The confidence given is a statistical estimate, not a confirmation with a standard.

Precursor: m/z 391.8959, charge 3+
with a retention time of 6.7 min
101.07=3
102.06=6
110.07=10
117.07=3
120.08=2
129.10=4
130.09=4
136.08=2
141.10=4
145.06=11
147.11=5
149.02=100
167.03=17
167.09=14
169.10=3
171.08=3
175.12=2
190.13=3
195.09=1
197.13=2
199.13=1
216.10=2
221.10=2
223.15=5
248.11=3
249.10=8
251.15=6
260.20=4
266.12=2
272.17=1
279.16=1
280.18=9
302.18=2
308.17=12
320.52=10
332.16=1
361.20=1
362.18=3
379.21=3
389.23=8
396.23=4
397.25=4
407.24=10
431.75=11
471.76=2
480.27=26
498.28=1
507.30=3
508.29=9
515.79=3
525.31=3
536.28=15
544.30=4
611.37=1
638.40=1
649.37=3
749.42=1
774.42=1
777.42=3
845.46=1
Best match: (cam)-HIVEIQHIK, weak or H(cam)IVEIQHIK, very weak
Protein: Major vault protein beta (mvpB, P54659); Position in protein: 752-760
Peaks accounted for (top candidate): 101.07: Imm-Q; 102.06: Imm-E; 110.07: Imm-H; 129.10: y1-H2O; 130.09: y1-NH3; 147.11: y1; 167.09: a1; 195.09: b1; 199.13: y3 2+; 260.20: y2; 280.18: a2; 308.17: b2; 379.21: IQH internal; 389.23: b3-H2O; 397.25: y3; 407.24: b3; 507.30: y4-H2O; 508.29: y4-NH3; 525.31: y4; 536.28: b4; 638.40: y5; 649.37: b5; 749.42: y6-H2O; 777.42: b6

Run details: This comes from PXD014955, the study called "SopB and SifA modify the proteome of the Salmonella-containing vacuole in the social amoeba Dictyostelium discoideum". The study covers Dictyostelium discoideum and Salmonella enterica subsp. enterica serovar Typhimurium str. 14028S. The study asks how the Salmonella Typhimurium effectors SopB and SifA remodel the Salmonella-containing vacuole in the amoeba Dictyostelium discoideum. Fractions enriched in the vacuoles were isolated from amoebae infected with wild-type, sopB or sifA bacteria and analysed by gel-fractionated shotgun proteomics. Conditions of this sample: fraction: gel slice 3. Enzyme used for proteolysis: trypsin. MS2 spectra: HCD, acquired on Q Exactive.